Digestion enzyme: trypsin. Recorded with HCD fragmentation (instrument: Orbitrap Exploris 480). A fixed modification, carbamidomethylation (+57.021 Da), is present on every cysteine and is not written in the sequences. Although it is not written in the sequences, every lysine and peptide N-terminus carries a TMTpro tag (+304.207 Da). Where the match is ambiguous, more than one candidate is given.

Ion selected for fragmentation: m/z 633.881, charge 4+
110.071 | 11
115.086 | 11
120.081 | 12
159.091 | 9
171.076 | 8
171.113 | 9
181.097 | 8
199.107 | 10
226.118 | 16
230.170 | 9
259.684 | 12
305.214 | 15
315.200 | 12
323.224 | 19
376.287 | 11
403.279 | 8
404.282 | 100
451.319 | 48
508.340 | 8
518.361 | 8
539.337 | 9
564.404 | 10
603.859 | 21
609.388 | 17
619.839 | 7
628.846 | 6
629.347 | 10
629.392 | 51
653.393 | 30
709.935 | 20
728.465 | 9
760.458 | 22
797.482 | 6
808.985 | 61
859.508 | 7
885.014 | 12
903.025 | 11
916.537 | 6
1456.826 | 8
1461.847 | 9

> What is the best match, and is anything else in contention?
VPQVSTPTLVEVSRNLGK
How sure: 0.99
Other possibilities: none in contention

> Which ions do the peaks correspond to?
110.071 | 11 [n/a]
115.086 | 11 [n/a]
120.081 | 12 [n/a]
159.091 | 9 [n/a]
171.076 | 8 [n/a]
171.113 | 9 [int. LG]
181.097 | 8 [int. TP-H2O]
199.107 | 10 [int. TP]
226.118 | 16 [int. PQ]
230.170 | 9 [n/a]
259.684 | 12 [n/a]
305.214 | 15 [intact tag]
315.200 | 12 [n/a]
323.224 | 19 [n/a]
376.287 | 11 [a1]
403.279 | 8 [n/a]
404.282 | 100 [b1]
451.319 | 48 [y1]
508.340 | 8 [y2]
518.361 | 8 [n/a]
539.337 | 9 [y7++]
564.404 | 10 [n/a]
603.859 | 21 [y8++]
609.388 | 17 [n/a]
619.839 | 7 [n/a]
628.846 | 6 [n/a]
629.347 | 10 [n/a]
629.392 | 51 [b3]
653.393 | 30 [y9++]
709.935 | 20 [y10++]
728.465 | 9 [b4]
760.458 | 22 [y11++]
797.482 | 6 [b5-H2O]
808.985 | 61 [y12++]
859.508 | 7 [y13++]
885.014 | 12 [n/a]
903.025 | 11 [y14++]
916.537 | 6 [b6]
1456.826 | 8 [n/a]
1461.847 | 9 [n/a]

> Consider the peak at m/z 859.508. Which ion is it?
The annotation at m/z 859.508 is y13++, which stands for the last 13 residues (TPTLVEVSRNLGK), charge 2+.

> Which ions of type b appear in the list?
b1, b3, b4 and b6.

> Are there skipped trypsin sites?
The enzyme failed to cut after R14, giving a count of 1.

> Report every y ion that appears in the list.
y1, y2, y7, y8, y9, y10, y11, y12, y13 and y14.